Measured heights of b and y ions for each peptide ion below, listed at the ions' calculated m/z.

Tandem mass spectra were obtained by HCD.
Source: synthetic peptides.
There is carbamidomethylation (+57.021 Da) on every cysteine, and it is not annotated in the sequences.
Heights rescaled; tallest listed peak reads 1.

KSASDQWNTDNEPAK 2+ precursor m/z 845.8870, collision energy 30
147.113 (0.21) (y1)
216.134 (0.08) (b2)
218.150 (0.03) (y2)
287.171 (0.07) (b3)
315.203 (1.00) (y3)
374.203 (0.03) (b4)
444.245 (0.08) (y4)
489.230 (0.30) (b5)
558.288 (0.37) (y5)
617.289 (0.07) (b6)
673.315 (0.11) (y6)
688.789 (0.08) (b12++)
774.363 (0.15) (y7)
781.840 (0.04) (y14++)
803.368 (0.10) (b7)
888.406 (0.31) (y8)
917.411 (0.08) (b8)
1018.459 (0.03) (b9)
1074.485 (0.29) (y9)
1133.486 (0.20) (b10)
1202.544 (0.15) (y10)
1247.529 (0.06) (b11)
1317.571 (0.09) (y11)
1376.571 (0.28) (b12)
1404.603 (0.10) (y12)
1475.640 (0.09) (y13)
1544.661 (0.02) (b14)
1562.672 (0.14) (y14)

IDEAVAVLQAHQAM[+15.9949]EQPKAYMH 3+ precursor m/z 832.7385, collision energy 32
156.077 (1.00) (y1)
229.118 (0.96) (b2)
287.117 (0.16) (y2)
358.161 (0.58) (b3)
429.198 (0.69) (b4)
521.218 (0.17) (y4)
528.266 (0.16) (b5)
599.304 (0.13) (b6)
743.832 (0.33) (y12++)
746.365 (0.46) (y6)
747.375 (0.41) (b14++)
779.350 (0.13) (y13++)
811.896 (0.13) (b15++)
843.380 (0.11) (y14++)
899.922 (0.20) (y15++)
949.456 (0.39) (y16++)
984.975 (0.72) (y17++)
1034.509 (0.13) (y18++)
1070.027 (0.16) (y19++)

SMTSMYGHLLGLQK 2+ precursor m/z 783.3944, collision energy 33
147.113 (0.52) (y1)
219.080 (1.00) (b2)
275.171 (0.29) (y2)
320.127 (0.41) (b3)
388.255 (0.12) (y3)
404.756 (0.07) (y7++)
407.159 (0.18) (b4)
433.266 (0.06) (y8++)
445.277 (0.80) (y4)
514.798 (0.19) (y9++)
538.200 (0.07) (b5)
558.361 (0.61) (y5)
580.318 (0.13) (y10++)
623.834 (0.35) (y11++)
671.445 (0.43) (y6)
674.358 (0.63) (y12++)
739.878 (0.07) (y13++)
808.504 (0.41) (y7)
865.525 (0.91) (y8)
895.344 (0.26) (b8)
1008.428 (0.26) (b9)
1028.589 (0.95) (y9)
1121.512 (0.19) (b10)
1159.629 (0.34) (y10)
1178.533 (0.20) (b11)
1246.661 (0.40) (y11)
1291.617 (0.14) (b12)
1347.709 (0.38) (y12)
1419.676 (0.09) (b13)

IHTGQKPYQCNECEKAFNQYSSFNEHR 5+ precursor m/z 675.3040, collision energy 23
156.593 (0.05) (y2++)
175.119 (0.09) (y1)
221.114 (0.01) (y3++)
251.150 (1.00) (b2)
278.135 (0.06) (y4++)
312.178 (0.12) (y2)
333.190 (0.01) (b6++)
351.670 (0.18) (y5++)
352.198 (0.12) (b3)
381.716 (0.01) (b7++)
395.186 (0.20) (y6++)
409.219 (0.01) (b4)
438.702 (0.26) (y7++)
441.220 (0.10) (y3)
443.212 (0.01) (b11+++)
463.248 (0.02) (b8++)
476.881 (0.01) (y11+++)
486.226 (0.04) (b12+++)
500.560 (0.01) (y12+++)
520.233 (0.12) (y8++)
527.277 (0.02) (b9++)
537.278 (0.03) (b5)
539.570 (0.01) (b13+++)
543.259 (0.03) (y13+++)
555.263 (0.31) (y4)
584.263 (0.08) (y9++)
586.273 (0.01) (y14+++)
607.293 (0.03) (b10++)
625.282 (0.04) (b15+++)
639.616 (0.04) (y15+++)
641.284 (0.04) (y10++)
648.961 (0.04) (b16+++)
664.314 (0.09) (b11++)
697.984 (0.07) (b17+++)
702.332 (0.20) (y5)
714.818 (0.03) (y11++)
728.836 (0.06) (b12++)
735.998 (0.13) (b18+++)
750.337 (0.07) (y12++)
778.685 (0.30) (b19+++)
789.364 (0.30) (y6)
814.384 (0.02) (y13++)
833.039 (0.03) (b20+++)
862.050 (0.01) (b21+++)
873.372 (0.05) (b14++)
876.396 (0.38) (y7)
903.380 (0.05) (y21+++)
958.921 (0.01) (y15++)
1039.459 (0.05) (y8)
1041.454 (0.01) (y25+++)
1167.518 (0.01) (y9)
1167.523 (0.01) (b19++)

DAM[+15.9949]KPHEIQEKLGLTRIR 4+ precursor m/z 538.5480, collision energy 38
175.119 (0.34) (y1)
187.071 (0.26) (b2)
288.203 (0.08) (y2)
334.107 (0.09) (b3)
348.660 (0.06) (b6++)
358.232 (0.10) (y6++)
399.185 (0.06) (b10+++)
405.251 (0.03) (y10+++)
413.182 (0.16) (b7++)
414.774 (0.25) (y7++)
442.945 (0.06) (y11+++)
478.822 (0.46) (y8++)
485.960 (0.04) (y12+++)
531.646 (0.71) (y13+++)
543.343 (0.59) (y9++)
563.997 (0.86) (y14+++)
606.695 (0.14) (y15+++)
607.372 (1.00) (y10++)
655.707 (0.09) (y16+++)
659.691 (0.05) (b17+++)
663.914 (0.78) (y11++)
696.313 (0.05) (b6)
715.457 (0.11) (y6)
728.436 (0.78) (y12++)
796.965 (0.35) (y13++)
825.356 (0.06) (b7)
828.541 (0.08) (y7)
845.492 (0.54) (y14++)
956.636 (0.05) (y8)

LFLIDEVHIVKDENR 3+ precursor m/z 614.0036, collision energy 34
175.119 (0.19) (y1)
261.160 (1.00) (b2)
289.162 (0.28) (y2)
374.244 (0.14) (b3)
418.204 (0.34) (y3)
505.773 (0.46) (y8++)
533.231 (0.19) (y4)
555.307 (0.15) (y9++)
619.828 (0.17) (y10++)
661.326 (0.35) (y5)
677.341 (0.64) (y11++)
733.884 (0.67) (y12++)
760.395 (0.77) (y6)
790.426 (0.78) (y13++)
863.960 (0.20) (y14++)
873.479 (0.57) (y7)
967.525 (0.08) (b8)
1010.538 (0.49) (y8)
1080.609 (0.06) (b9)
1109.606 (0.10) (y9)
1353.676 (0.10) (y11)

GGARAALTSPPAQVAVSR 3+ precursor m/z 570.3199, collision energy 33
175.119 (0.04) (y1)
242.635 (0.01) (b6++)
262.151 (0.03) (y2)
299.177 (0.02) (b7++)
342.188 (0.02) (b4)
361.219 (0.05) (y3)
393.217 (0.01) (b9++)
413.226 (0.01) (b5)
414.240 (0.19) (y8++)
432.257 (0.20) (y4)
441.743 (0.02) (b10++)
462.767 (1.00) (y9++)
484.263 (0.07) (b6)
490.270 (0.02) (b11++)
506.283 (0.01) (y10++)
531.325 (0.18) (y5)
597.347 (0.15) (b7)
639.352 (0.01) (b14++)
659.383 (0.20) (y6)
684.386 (0.02) (y14++)
698.394 (0.11) (b8)
724.404 (0.02) (b16++)
730.421 (0.22) (y7)
785.426 (0.55) (b9)
826.466 (0.01) (y17++)
827.473 (0.84) (y8)
924.526 (0.19) (y9)
1011.558 (0.03) (y10)
1050.569 (0.02) (b12)
1112.606 (0.01) (y11)
1178.628 (0.02) (b13)

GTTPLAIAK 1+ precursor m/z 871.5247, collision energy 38
147.113 (0.52) (y1)
159.076 (0.07) (b2)
218.150 (1.00) (y2)
260.124 (0.10) (b3)
331.234 (0.58) (y3)
402.271 (0.56) (y4)
470.261 (0.17) (b5)
541.298 (0.17) (b6)
612.408 (0.49) (y6)

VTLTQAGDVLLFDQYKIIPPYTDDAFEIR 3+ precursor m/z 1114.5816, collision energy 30
175.119 (0.04) (y1)
201.123 (0.07) (b2)
288.203 (0.05) (y2)
314.207 (0.02) (b3)
415.255 (0.05) (b4)
543.314 (0.04) (b5)
613.788 (0.03) (y10++)
614.351 (0.03) (b6)
635.351 (0.08) (y5)
662.314 (0.44) (y11++)
750.378 (0.07) (y6)
786.399 (0.03) (b8)
839.446 (0.01) (y14++)
865.405 (0.02) (y7)
885.468 (0.02) (b9)
953.520 (0.03) (b17++)
966.453 (0.02) (y8)
985.007 (0.02) (y16++)
998.552 (0.02) (b10)
1042.520 (0.01) (y17++)
1129.516 (0.02) (y9)
1172.597 (0.04) (y19++)
1226.569 (0.07) (y10)
1229.139 (0.03) (y20++)
1278.673 (0.04) (y21++)
1323.622 (1.00) (y11)
1336.186 (0.02) (y22++)
1364.697 (0.12) (y23++)
1400.216 (0.08) (y24++)
1436.706 (0.10) (y12)
1464.245 (0.03) (y25++)
1514.769 (0.04) (y26++)
1549.790 (0.04) (y13)
1677.885 (0.02) (y14)

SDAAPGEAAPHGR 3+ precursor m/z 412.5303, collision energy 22
175.119 (0.01) (y1)
185.103 (0.01) (y3++)
203.066 (0.13) (b2)
232.140 (0.01) (y2)
233.630 (0.02) (y4++)
269.148 (0.01) (y5++)
274.103 (0.25) (b3)
304.667 (0.01) (y6++)
345.140 (0.06) (b4)
369.188 (0.01) (y7++)
369.199 (0.01) (y3)
397.699 (0.03) (y8++)
442.193 (0.01) (b5)
446.225 (1.00) (y9++)
466.252 (0.16) (y4)
481.744 (0.12) (y10++)
517.262 (0.04) (y11++)
537.289 (0.05) (y5)
574.776 (0.01) (y12++)
608.326 (0.05) (y6)
628.257 (0.01) (b7)
699.294 (0.01) (b8)
737.369 (0.02) (y7)
794.390 (0.06) (y8)
891.443 (0.01) (y9)

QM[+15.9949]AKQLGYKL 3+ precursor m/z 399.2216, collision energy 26
132.102 (0.22) (y1)
212.134 (0.02) (y3++)
238.120 (0.03) (b4++)
240.644 (0.03) (y4++)
260.197 (0.37) (y2)
276.101 (0.04) (b2)
297.186 (0.06) (y5++)
302.150 (0.02) (b5++)
347.138 (0.04) (b3)
361.216 (0.02) (y6++)
423.260 (0.16) (y3)
425.263 (0.10) (y7++)
460.782 (0.34) (y8++)
468.734 (0.02) (b8++)
475.233 (0.15) (b4)
480.282 (1.00) (y4)
532.781 (0.32) (b9++)
534.299 (0.09) (y9++)
593.366 (0.33) (y5)
603.292 (0.01) (b5)
721.424 (0.07) (y6)
936.461 (0.01) (b8)

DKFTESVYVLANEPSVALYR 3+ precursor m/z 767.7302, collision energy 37
175.119 (0.26) (y1)
244.129 (0.06) (b2)
338.182 (0.11) (y2)
391.198 (0.05) (b3)
403.232 (0.08) (y7++)
522.303 (0.23) (y4)
616.835 (0.07) (y11++)
621.372 (0.10) (y5)
708.404 (0.16) (y6)
805.457 (1.00) (y7)
807.388 (0.18) (b7)
934.499 (0.12) (y8)
970.452 (0.16) (b8)
1048.542 (0.25) (y9)
1069.520 (0.12) (b9)
1119.579 (0.08) (y10)
1232.663 (0.15) (y11)

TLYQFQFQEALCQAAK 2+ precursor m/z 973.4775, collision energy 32
147.113 (0.16) (y1)
215.139 (0.95) (b2)
218.150 (0.24) (y2)
289.187 (0.28) (y3)
378.202 (0.37) (b3)
417.246 (0.26) (y4)
506.261 (0.22) (b4)
577.276 (0.96) (y5)
653.329 (0.19) (b5)
690.360 (0.51) (y6)
761.397 (0.61) (y7)
890.440 (0.65) (y8)
1018.499 (0.54) (y9)
1165.567 (1.00) (y10)
1256.595 (0.04) (b10)
1293.626 (0.50) (y11)
1440.694 (0.63) (y12)
1568.753 (0.08) (y13)
1731.816 (0.06) (y14)